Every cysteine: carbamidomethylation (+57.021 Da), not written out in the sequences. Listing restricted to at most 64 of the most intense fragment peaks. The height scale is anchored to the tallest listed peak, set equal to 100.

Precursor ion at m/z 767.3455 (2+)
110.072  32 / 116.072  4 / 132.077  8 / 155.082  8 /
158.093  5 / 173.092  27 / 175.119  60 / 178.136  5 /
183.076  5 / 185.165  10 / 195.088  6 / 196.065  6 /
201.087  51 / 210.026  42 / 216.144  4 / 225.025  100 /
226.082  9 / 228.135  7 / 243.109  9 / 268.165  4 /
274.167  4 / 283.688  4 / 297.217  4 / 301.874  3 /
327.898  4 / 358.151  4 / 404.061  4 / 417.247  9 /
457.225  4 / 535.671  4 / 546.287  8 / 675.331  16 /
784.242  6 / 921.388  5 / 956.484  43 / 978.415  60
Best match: EAINQGMDEELER, probability 0.99
Modified residues: none
Chemical formula: C61H100N18O26S
Theoretical neutral mass: 1532.6777 Da
Intensity explained: 45%
Backbone bonds with an ion: 7 of 12
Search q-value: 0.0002
Source protein: Pyruvate dehydrogenase E1 component subunit beta, mitochondrial (Pdhb, Q9D051)
Taxon: Mus musculus
Neutral mass: 1532.676 Da
Fragment assignments:
mz,ion
978.415,y8
175.119,y1
201.087,b2
173.092,a2
675.331,y5
417.247,y3
243.109,internal NQ
546.287,y4
228.135,internal IN
921.388,y7
183.076,b2-H2O
158.093,y1-NH3

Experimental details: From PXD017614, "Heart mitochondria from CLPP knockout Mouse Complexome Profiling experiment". Organism: Mus musculus. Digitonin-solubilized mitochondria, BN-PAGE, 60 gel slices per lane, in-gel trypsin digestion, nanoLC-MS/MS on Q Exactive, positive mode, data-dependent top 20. Sample details: material: heart mitochondria; extract: digitonin, BN-PAGE gel slices. The proteins had been digested by trypsin. The mass spectrometer was Q Exactive. These are deconvoluted peaks, so an ion of higher charge, the precursor included, can appear at its 1+ m/z.